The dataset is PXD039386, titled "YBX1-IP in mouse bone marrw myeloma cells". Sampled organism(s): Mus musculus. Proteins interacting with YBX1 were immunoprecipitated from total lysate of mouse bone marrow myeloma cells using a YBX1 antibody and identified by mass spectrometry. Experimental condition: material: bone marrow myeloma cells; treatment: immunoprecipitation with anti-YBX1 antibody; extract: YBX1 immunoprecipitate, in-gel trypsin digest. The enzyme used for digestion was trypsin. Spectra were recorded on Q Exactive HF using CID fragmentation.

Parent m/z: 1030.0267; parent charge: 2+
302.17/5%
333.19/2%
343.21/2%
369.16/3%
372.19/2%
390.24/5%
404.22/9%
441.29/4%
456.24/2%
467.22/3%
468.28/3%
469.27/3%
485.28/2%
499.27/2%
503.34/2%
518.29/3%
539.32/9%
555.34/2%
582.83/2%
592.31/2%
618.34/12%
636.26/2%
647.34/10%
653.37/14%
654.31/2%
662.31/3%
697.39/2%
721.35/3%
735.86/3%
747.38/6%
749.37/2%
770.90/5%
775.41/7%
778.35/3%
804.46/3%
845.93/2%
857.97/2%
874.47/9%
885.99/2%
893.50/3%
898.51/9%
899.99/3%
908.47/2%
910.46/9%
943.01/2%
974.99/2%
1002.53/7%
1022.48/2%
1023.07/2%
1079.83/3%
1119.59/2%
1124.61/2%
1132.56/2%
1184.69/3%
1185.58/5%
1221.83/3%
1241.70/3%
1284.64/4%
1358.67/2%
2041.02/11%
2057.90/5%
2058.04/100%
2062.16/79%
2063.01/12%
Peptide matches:
  LYLEQQVQFYETIAE[Carbamidomethyl]K: 0.65
  LYLEQQVQFYETIAEK[Carbamidomethyl]: 0.10
Peak assignments (top candidate):
302.17/5% "unassigned"
333.19/2% "unassigned"
343.21/2% "unassigned"
369.16/3% "unassigned"
372.19/2% "unassigned"
390.24/5% "b3+"
404.22/9% "y3+"
441.29/4% "unassigned"
456.24/2% "unassigned"
467.22/3% "unassigned"
468.28/3% "unassigned"
469.27/3% "unassigned"
485.28/2% "unassigned"
499.27/2% "unassigned"
503.34/2% "unassigned"
518.29/3% "unassigned"
539.32/9% "unassigned"
555.34/2% "unassigned"
582.83/2% "unassigned"
592.31/2% "unassigned"
618.34/12% "y5+"
636.26/2% "unassigned"
647.34/10% "b5+"
653.37/14% "unassigned"
654.31/2% "unassigned"
662.31/3% "unassigned"
697.39/2% "unassigned"
721.35/3% "unassigned"
735.86/3% "unassigned"
747.38/6% "y6+"
749.37/2% "unassigned"
770.90/5% "y12++"
775.41/7% "b6+"
778.35/3% "unassigned"
804.46/3% "unassigned"
845.93/2% "unassigned"
857.97/2% "unassigned"
874.47/9% "b7+"
885.99/2% "unassigned"
893.50/3% "unassigned"
898.51/9% "unassigned"
899.99/3% "unassigned"
908.47/2% "unassigned"
910.46/9% "y7+"
943.01/2% "unassigned"
974.99/2% "unassigned"
1002.53/7% "b8+"
1022.48/2% "unassigned"
1023.07/2% "unassigned"
1079.83/3% "unassigned"
1119.59/2% "unassigned"
1124.61/2% "unassigned"
1132.56/2% "b9-NH3+"
1184.69/3% "unassigned"
1185.58/5% "y9+"
1221.83/3% "unassigned"
1241.70/3% "unassigned"
1284.64/4% "y10+"
1358.67/2% "unassigned"
2041.02/11% "unassigned"
2057.90/5% "unassigned"
2058.04/100% "unassigned"
2062.16/79% "unassigned"
2063.01/12% "unassigned"